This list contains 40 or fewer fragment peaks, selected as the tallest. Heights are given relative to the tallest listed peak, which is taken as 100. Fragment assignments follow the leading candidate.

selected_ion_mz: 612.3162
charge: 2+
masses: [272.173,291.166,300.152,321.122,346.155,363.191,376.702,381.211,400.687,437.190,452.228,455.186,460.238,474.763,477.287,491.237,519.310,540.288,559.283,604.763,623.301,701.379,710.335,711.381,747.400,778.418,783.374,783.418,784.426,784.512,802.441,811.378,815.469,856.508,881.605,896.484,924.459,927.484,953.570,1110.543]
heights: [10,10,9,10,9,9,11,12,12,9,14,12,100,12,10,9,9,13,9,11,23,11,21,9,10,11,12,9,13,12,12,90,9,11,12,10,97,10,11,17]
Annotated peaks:
363.191,y3
460.238,y4
623.301,y5
710.335,y6
811.378,y7
924.459,y8
1110.543,y9
346.155,y3-NH3
272.173,a2
Best match: LWLTSYPSEK
Assignment confidence: 99%
Mods: none | Error: -4.5 ppm | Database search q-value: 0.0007 | From protein: Dynein axonemal heavy chain 3 (Dnah3, Q8BW94) | Organism: Mus musculus | Observed mass: 1222.618 Da

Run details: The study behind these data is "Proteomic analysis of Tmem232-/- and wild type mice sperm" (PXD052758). The sample analysed here came from Mus musculus. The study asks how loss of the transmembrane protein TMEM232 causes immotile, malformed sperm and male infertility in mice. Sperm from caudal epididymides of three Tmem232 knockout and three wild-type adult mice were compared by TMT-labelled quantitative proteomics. Sample conditions: material: sperm from caudal epididymis; time: 8 weeks old; multiplexed genotypes: Tmem232 knockout and wild type. The peptides result from digestion with trypsin. The spectra were recorded on timsTOF Pro. Fragments with a clear isotope pattern were recalculated as singly charged ions.